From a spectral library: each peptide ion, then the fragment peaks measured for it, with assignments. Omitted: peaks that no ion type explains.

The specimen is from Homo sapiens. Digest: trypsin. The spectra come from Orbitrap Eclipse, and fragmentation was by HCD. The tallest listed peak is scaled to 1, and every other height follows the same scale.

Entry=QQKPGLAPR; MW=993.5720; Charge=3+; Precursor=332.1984
mz,rel. int.,Annotation
101.071,0.13,a1
158.093,0.17,y1-NH3
172.108,0.12,y3^2
175.119,0.97,y1
239.113,0.13,b2-H2O
255.145,0.32,y2-NH3
272.172,1.00,y2
305.687,0.14,y6^2
326.196,0.31,prec-H2O^3
343.209,0.70,y3
456.293,0.15,y4
513.314,0.36,y5
522.268,0.27,b5-NH3
610.368,0.46,y6
635.351,0.08,b6-NH3
Confidence: near certain, 99%